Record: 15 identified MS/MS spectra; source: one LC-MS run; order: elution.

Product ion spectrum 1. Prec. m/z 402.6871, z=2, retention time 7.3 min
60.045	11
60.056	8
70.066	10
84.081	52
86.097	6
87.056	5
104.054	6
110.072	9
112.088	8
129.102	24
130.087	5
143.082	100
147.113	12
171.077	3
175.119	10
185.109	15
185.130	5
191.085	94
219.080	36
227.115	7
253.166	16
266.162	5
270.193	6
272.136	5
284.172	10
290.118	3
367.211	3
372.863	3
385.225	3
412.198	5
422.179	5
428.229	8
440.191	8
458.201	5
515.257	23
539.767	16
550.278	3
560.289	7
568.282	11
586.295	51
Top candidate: SMASGSHK
How sure: very high
Lower-ranked matches: none
Peak labels:
m/z 191.085: a(2)
m/z 84.081: imm(K-NH3)
m/z 586.295: y(6)
m/z 219.080: b(2)
m/z 129.102: y(1)-H2O
m/z 515.257: y(5)
m/z 147.113: y(1)
m/z 568.282: y(6)-H2O
m/z 60.045: a(1)
m/z 284.172: y(2)
m/z 110.072: imm(H)
m/z 428.229: y(4)
m/z 104.054: imm(M)
m/z 130.087: y(1)-NH3
m/z 266.162: y(2)-H2O
m/z 290.118: b(3)

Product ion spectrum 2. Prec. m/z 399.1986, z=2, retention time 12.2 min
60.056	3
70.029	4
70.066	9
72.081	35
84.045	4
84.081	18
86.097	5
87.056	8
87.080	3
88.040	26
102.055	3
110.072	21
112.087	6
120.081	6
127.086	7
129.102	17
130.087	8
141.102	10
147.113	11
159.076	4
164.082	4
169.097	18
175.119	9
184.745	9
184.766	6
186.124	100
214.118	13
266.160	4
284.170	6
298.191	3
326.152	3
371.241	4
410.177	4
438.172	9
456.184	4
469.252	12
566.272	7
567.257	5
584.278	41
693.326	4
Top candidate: NVN(deam)AGGHK
How sure: very high
Lower-ranked matches: none
Peak labels:
m/z 186.124: a(2)
m/z 584.278: y(6)
m/z 72.081: imm(V)
m/z 110.072: imm(H)
m/z 84.081: imm(K-NH3)
m/z 129.102: y(1)-H2O
m/z 214.118: b(2)
m/z 469.252: y(5)
m/z 147.113: y(1)
m/z 130.087: y(1)-NH3
m/z 87.056: a(1)
m/z 284.170: y(2)
m/z 567.257: y(6)-NH3
m/z 266.160: y(2)-H2O

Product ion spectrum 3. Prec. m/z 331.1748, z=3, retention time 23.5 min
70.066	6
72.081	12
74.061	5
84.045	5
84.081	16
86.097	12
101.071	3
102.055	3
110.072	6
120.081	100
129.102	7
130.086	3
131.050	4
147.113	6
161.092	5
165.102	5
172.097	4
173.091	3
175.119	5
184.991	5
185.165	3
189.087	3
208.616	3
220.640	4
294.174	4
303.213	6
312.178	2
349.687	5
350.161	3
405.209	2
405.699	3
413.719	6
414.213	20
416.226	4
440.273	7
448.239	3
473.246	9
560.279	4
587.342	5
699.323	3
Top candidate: FQEFHRK
How sure: high
Lower-ranked matches: none
Peak labels:
m/z 120.081: imm(F)
m/z 414.213: y(6)-NH3^2
m/z 84.081: imm(K-NH3)
m/z 129.102: y(1)-H2O
m/z 440.273: y(3)
m/z 110.072: imm(H)
m/z 147.113: y(1)
m/z 303.213: y(2)
m/z 413.719: y(6)-H2O^2
m/z 587.342: y(4)
m/z 84.045: imm(E-H2O)
m/z 74.061: y(1)^2
m/z 349.687: y(5)-H2O^2
m/z 294.174: y(4)^2
m/z 220.640: y(3)^2
m/z 130.086: y(1)-NH3
m/z 101.071: imm(Q)
m/z 102.055: imm(E)

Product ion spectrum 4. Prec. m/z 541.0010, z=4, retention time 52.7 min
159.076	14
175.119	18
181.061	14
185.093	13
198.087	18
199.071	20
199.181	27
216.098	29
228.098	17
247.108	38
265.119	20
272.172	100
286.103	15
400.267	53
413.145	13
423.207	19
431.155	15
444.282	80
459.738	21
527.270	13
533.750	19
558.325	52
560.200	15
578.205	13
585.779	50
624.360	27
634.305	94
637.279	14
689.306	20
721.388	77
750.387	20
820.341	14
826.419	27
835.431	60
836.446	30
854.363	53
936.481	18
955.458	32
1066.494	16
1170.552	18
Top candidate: EYSSELNAPSQESDSHPRK
How sure: high
Lower-ranked matches: none
Peak labels:
m/z 634.305: y(11)^2
m/z 400.267: y(3)
m/z 585.779: y(10)^2
m/z 955.458: y(8)
m/z 624.360: y(5)
m/z 826.419: y(7)
m/z 265.119: a(2)
m/z 423.207: y(11)^3
m/z 533.750: y(9)-NH3^2
m/z 1170.552: y(10)
m/z 1066.494: y(9)-NH3
m/z 578.205: b(5)-H2O

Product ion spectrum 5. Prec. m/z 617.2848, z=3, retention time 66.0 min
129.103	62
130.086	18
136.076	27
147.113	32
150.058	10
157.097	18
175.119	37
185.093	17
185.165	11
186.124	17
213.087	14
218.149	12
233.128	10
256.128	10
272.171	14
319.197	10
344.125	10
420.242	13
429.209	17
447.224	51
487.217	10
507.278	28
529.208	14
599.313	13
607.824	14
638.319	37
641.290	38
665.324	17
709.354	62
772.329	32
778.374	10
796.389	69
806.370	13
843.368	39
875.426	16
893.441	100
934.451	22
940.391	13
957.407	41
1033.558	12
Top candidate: GKENPDMANPSAMSTTAK
How sure: very high
Lower-ranked matches: none
Peak labels:
m/z 893.441: y(9)
m/z 796.389: y(8)
m/z 709.354: y(7)
m/z 129.103: y(1)-H2O
m/z 447.224: y(9)^2
m/z 957.407: b(9)
m/z 843.368: b(8)
m/z 641.290: b(6)
m/z 638.319: y(6)
m/z 147.113: y(1)
m/z 772.329: b(7)
m/z 507.278: y(5)
m/z 130.086: y(1)-NH3
m/z 157.097: internal PS-CO
m/z 186.124: b(2)
m/z 429.209: b(4)
m/z 185.093: internal PS
m/z 875.426: y(9)-H2O
m/z 529.208: internal PDMAN
m/z 213.087: internal PD
m/z 940.391: b(9)-NH3
m/z 420.242: y(4)
m/z 218.149: y(2)
m/z 778.374: y(8)-H2O
m/z 319.197: y(3)
m/z 344.125: internal PDM
m/z 256.128: internal PSA

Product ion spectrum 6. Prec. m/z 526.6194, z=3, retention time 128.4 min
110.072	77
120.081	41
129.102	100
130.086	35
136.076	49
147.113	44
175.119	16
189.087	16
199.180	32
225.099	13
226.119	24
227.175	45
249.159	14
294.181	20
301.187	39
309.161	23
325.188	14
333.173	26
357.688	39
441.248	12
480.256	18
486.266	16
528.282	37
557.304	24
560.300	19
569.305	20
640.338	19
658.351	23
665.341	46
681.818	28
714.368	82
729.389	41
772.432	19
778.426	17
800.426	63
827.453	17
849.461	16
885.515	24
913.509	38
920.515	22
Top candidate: IRSEATAAIHSFFK
How sure: very high
Lower-ranked matches: none
Peak labels:
m/z 129.102: y(1)-H2O
m/z 110.072: imm(H)
m/z 800.426: b(8)
m/z 665.341: y(5)
m/z 147.113: y(1)
m/z 729.389: b(7)
m/z 120.081: imm(F)
m/z 913.509: b(9)
m/z 528.282: y(4)
m/z 130.086: y(1)-NH3
m/z 333.173: y(5)^2
m/z 557.304: b(5)
m/z 885.515: a(9)
m/z 658.351: b(6)
m/z 569.305: b(11)^2
m/z 294.181: y(2)
m/z 772.432: a(8)
m/z 560.300: b(11)-H2O^2
m/z 640.338: b(6)-H2O
m/z 778.426: y(6)
m/z 486.266: b(4)
m/z 849.461: y(7)
m/z 225.099: internal HS
m/z 441.248: y(3)

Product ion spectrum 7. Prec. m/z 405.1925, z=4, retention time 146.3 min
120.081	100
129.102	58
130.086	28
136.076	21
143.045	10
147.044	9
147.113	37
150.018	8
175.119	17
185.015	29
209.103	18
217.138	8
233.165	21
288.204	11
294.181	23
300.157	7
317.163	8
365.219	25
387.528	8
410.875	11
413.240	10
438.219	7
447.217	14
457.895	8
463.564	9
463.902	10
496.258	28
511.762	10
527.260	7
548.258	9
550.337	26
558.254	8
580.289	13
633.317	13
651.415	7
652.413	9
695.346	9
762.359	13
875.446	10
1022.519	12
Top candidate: NN(deam)GTAHFLEHMAFK
How sure: high
Lower-ranked matches: N(deam)NGTAHFLEHMAFK (very low)
Peak labels (first sequence):
m/z 120.081: imm(F)
m/z 129.102: y(1)-H2O
m/z 147.113: y(1)
m/z 496.258: y(4)
m/z 130.086: y(1)-NH3
m/z 365.219: y(3)
m/z 294.181: y(2)
m/z 209.103: internal AH
m/z 580.289: y(9)^2
m/z 762.359: y(6)
m/z 633.317: y(5)
m/z 1022.519: y(8)
m/z 410.875: y(10)^3
m/z 511.762: y(8)^2
m/z 463.902: y(12)^3 isotope
m/z 875.446: y(7)
m/z 463.564: y(12)^3
m/z 317.163: y(5)^2
m/z 527.260: internal HFLE

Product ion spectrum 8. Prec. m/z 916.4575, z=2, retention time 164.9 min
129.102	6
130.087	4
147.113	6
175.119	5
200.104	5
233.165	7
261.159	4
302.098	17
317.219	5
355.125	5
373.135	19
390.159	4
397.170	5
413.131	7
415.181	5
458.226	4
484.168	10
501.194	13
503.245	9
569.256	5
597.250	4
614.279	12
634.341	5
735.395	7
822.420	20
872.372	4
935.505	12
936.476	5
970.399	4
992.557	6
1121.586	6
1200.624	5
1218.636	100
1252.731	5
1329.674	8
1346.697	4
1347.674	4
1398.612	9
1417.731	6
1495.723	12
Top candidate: IN(deam)GEAQPWLSTSTEGLK
How sure: very high
Lower-ranked matches: none
Peak labels:
m/z 1218.636: y(11)
m/z 822.420: y(8)
m/z 373.135: internal N(deam)GEA
m/z 302.098: internal N(deam)GE
m/z 614.279: b(6)
m/z 935.505: y(9)
m/z 1329.674: y(12)-NH3
m/z 735.395: y(7)
m/z 1417.731: y(13)
m/z 147.113: y(1)
m/z 129.102: y(1)-H2O
m/z 1121.586: y(10)
m/z 634.341: y(6)
m/z 317.219: y(3)
m/z 415.181: b(4)
m/z 1200.624: y(11)-H2O
m/z 397.170: b(4)-H2O
m/z 200.104: internal AQ
m/z 1346.697: y(12)
m/z 597.250: b(6)-NH3
m/z 130.087: y(1)-NH3

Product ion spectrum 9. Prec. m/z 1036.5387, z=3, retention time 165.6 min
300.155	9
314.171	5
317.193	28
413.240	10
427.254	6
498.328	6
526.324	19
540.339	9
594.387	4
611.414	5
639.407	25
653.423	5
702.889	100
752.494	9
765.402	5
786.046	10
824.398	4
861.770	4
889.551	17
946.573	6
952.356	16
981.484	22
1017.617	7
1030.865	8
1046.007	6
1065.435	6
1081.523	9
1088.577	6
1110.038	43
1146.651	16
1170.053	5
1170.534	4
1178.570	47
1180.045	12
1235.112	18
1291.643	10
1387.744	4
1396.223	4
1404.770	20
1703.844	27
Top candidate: VAELLLLHGAEPNC(cam)ADPATLTRPVHDAAR
How sure: high
Lower-ranked matches: none
Peak labels:
m/z 702.889: y(13)^2
m/z 1178.570: y(22)^2
m/z 1110.038: y(21)^2
m/z 317.193: y(3)
m/z 1703.844: b(16)
m/z 639.407: b(6)
m/z 981.484: y(18)^2
m/z 1404.770: y(13)
m/z 526.324: b(5)
m/z 1235.112: y(23)^2
m/z 889.551: b(8)
m/z 1146.651: b(11)
m/z 413.240: b(4)
m/z 1291.643: y(24)^2
m/z 752.494: b(7)
m/z 300.155: b(3)
m/z 1081.523: y(20)^2
m/z 1030.865: parent-NH3^3
m/z 1017.617: b(10)
m/z 946.573: b(9)
m/z 427.254: internal AELL
m/z 498.328: a(5)
m/z 1046.007: y(19)^2
m/z 765.402: y(7)
m/z 611.414: a(6)
m/z 1170.053: y(22)-NH3^2
m/z 314.171: internal AEL
m/z 1387.744: y(13)-NH3
m/z 1396.223: b(26)^2

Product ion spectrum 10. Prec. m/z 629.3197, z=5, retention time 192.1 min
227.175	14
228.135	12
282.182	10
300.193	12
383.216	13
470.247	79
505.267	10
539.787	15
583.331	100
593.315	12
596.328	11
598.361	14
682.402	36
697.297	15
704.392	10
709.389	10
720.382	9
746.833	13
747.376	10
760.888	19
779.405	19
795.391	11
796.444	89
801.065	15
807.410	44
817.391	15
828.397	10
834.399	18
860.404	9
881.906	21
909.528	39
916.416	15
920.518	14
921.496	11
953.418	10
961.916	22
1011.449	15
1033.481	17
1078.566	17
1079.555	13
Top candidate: VLSLVDDPRNHIENQDEC(cam)VLNVISHAR
How sure: high
Lower-ranked matches: none
Peak labels:
m/z 583.331: y(5)
m/z 796.444: y(7)
m/z 470.247: y(4)
m/z 909.528: y(8)
m/z 682.402: y(6)
m/z 801.065: y(20)^3
m/z 383.216: y(3)
m/z 300.193: b(3)
m/z 228.135: internal LN
m/z 282.182: b(3)-H2O
m/z 505.267: internal PRNH

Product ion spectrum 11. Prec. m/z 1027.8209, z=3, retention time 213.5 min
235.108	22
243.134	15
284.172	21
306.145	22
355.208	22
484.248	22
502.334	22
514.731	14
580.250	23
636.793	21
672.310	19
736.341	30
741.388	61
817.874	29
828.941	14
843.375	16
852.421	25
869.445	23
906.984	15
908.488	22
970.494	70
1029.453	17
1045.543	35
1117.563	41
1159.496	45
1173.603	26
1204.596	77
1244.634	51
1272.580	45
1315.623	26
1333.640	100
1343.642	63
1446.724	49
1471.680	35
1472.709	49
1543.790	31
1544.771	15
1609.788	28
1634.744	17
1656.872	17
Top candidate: AYAANSHQGQMLAQYIESFTQGSIEAHK via the M+1 peak
How sure: high
Lower-ranked matches: none
Peak labels:
m/z 1333.640: y(12)
m/z 1204.596: y(11)
m/z 970.494: y(9)
m/z 741.388: y(7)
m/z 1446.724: y(13)
m/z 1159.496: b(11)
m/z 1272.580: b(12)
m/z 1117.563: y(10)
m/z 1471.680: b(14)
m/z 736.341: b(14)^2
m/z 817.874: b(15)^2
m/z 1609.788: y(14)
m/z 1315.623: y(12)-H2O
m/z 852.421: y(8)-NH3
m/z 869.445: y(8)
m/z 580.250: b(11)^2
m/z 484.248: y(4)
m/z 235.108: b(2)
m/z 355.208: y(3)
m/z 306.145: b(3)
m/z 636.793: b(12)^2
m/z 284.172: y(2)
m/z 672.310: b(13)^2
m/z 1634.744: b(15)
m/z 843.375: b(8)
m/z 243.134: internal IE
m/z 514.731: b(10)^2

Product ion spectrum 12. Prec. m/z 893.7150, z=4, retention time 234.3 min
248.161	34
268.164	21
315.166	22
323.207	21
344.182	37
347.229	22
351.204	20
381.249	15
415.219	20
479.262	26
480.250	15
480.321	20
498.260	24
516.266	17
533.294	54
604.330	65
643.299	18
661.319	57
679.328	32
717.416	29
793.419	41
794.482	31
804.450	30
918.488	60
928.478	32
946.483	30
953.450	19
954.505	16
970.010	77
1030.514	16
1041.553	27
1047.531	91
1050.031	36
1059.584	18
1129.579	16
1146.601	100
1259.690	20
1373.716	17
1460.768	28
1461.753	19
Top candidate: TELATYPGIIVSNIC(cam)PGPVQSNIVENSLAGEVTK via the M+1 peak
How sure: high
Lower-ranked matches: none
Peak labels:
m/z 1146.601: y(11)
m/z 1047.531: y(10)
m/z 970.010: y(19)^2
m/z 604.330: y(6)
m/z 918.488: y(9)
m/z 661.319: b(6)-H2O
m/z 533.294: y(5)
m/z 344.182: b(3)
m/z 1050.031: y(20)^2
m/z 248.161: y(2)
m/z 679.328: b(6)
m/z 928.478: b(9)-H2O
m/z 946.483: b(9)
m/z 804.450: y(8)
m/z 717.416: y(7)
m/z 1460.768: y(14)
m/z 1041.553: b(10)-H2O
m/z 479.262: internal PGPVQ
m/z 498.260: b(5)-H2O
m/z 347.229: y(3)
m/z 315.166: internal SNI
m/z 268.164: internal PGI
m/z 480.321: internal PGIIV
m/z 415.219: b(4)
m/z 1259.690: y(12)
m/z 351.204: internal PGPV
m/z 1059.584: b(10)
m/z 516.266: b(5)
m/z 1373.716: y(13)
m/z 1129.579: y(11)-NH3
m/z 1030.514: y(10)-NH3
m/z 381.249: internal PGII

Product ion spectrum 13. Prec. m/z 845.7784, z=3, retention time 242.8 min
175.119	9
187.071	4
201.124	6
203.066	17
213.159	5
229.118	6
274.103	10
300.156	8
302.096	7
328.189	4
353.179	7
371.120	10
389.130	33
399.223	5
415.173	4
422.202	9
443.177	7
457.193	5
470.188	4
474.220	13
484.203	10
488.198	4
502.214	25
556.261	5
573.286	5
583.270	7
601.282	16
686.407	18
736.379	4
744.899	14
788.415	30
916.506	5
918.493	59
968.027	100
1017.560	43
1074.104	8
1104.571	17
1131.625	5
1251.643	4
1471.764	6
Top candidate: SDADLVVFLSPLTTFQDQLNRR
How sure: high
Lower-ranked matches: none
Peak labels:
m/z 968.027: y(16)^2
m/z 918.493: y(15)^2
m/z 1017.560: y(17)^2
m/z 389.130: b(4)
m/z 788.415: y(13)^2
m/z 502.214: b(5)
m/z 686.407: y(5)
m/z 203.066: b(2)
m/z 601.282: b(6)
m/z 744.899: y(12)^2
m/z 474.220: a(5)
m/z 484.203: b(5)-H2O
m/z 274.103: b(3)
m/z 371.120: b(4)-H2O
m/z 175.119: y(1)
m/z 300.156: internal ADL
m/z 1074.104: y(18)^2
m/z 583.270: b(6)-H2O
m/z 302.096: internal DAD
m/z 201.124: internal LS
m/z 229.118: internal DL
m/z 1471.764: y(12)-NH3
m/z 399.223: internal ADLV
m/z 1131.625: y(19)^2
m/z 573.286: a(6)
m/z 213.159: internal LV
m/z 328.189: internal DLV
m/z 187.071: internal DA
m/z 736.379: y(12)-NH3^2

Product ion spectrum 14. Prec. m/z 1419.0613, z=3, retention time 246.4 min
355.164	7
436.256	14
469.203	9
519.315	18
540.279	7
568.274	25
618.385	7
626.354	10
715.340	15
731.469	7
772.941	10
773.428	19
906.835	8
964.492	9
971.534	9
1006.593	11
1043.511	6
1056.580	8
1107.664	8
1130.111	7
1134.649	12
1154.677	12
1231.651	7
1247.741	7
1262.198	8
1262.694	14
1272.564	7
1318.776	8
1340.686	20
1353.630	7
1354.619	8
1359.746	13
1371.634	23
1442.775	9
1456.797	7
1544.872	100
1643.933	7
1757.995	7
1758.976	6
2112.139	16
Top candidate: AQLESWWQDQVPSLSLQFPEQNVPEALQFQLVSTALK
How sure: high
Lower-ranked matches: none
Peak labels:
m/z 1544.872: y(14)
m/z 568.274: internal PEQNV
m/z 1371.634: b(11)
m/z 519.315: y(5)
m/z 2112.139: y(19)
m/z 715.340: b(6)
m/z 1134.649: y(10)
m/z 1006.593: y(9)
m/z 626.354: internal PSLSLQ
m/z 772.941: y(14)^2
m/z 1442.775: y(26)^2
m/z 469.203: internal PEQN
m/z 1354.619: b(11)-NH3
m/z 1318.776: y(12)
m/z 1056.580: y(19)^2
m/z 1247.741: y(11)
m/z 355.164: internal PEQ
m/z 1272.564: b(10)
m/z 1643.933: y(15)
m/z 618.385: y(6)
m/z 1130.111: y(20)^2
m/z 1353.630: b(11)-H2O
m/z 1757.995: y(16)
m/z 731.469: y(7)

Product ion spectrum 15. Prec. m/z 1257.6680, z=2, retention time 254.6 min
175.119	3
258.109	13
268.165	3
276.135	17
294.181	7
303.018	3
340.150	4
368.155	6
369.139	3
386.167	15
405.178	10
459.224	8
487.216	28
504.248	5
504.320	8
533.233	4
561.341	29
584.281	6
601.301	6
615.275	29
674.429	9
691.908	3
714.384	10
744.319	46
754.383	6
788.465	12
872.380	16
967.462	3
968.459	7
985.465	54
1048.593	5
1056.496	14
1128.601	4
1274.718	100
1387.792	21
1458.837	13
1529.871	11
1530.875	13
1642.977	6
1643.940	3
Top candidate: (pyro)-QDIFQEQLAAIPEFLNIGPLFK
How sure: very high
Lower-ranked matches: none
Peak labels:
m/z 1274.718: y(11)
m/z 985.465: b(8)
m/z 744.319: b(6)
m/z 615.275: b(5)
m/z 561.341: y(5)
m/z 487.216: b(4)
m/z 1387.792: y(12)
m/z 276.135: internal FQ
m/z 872.380: b(7)
m/z 386.167: internal QEQ
m/z 1056.496: b(9)
m/z 1458.837: y(13)
m/z 1530.875: y(14) isotope
m/z 258.109: internal QE
m/z 788.465: y(7)
m/z 1529.871: y(14)
m/z 405.178: internal FQE
m/z 714.384: internal PEFLNI
m/z 674.429: y(6)
m/z 459.224: a(4)
m/z 504.320: y(4)
m/z 294.181: y(2)
m/z 601.301: internal PEFLN
m/z 368.155: internal QEQ-H2O
m/z 1642.977: y(15)
m/z 504.248: internal DIFQ
m/z 533.233: internal FQEQ
m/z 340.150: b(3)
m/z 967.462: b(8)-H2O
m/z 268.165: internal IGP

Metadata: The biological material was derived from Homo sapiens. Conditions of this sample: material: high-grade serous ovarian tumour tissue; clinical group: high-grade serous ovarian cancer. Proteins were subjected to digestion with trypsin. Peptide fragmentation: HCD.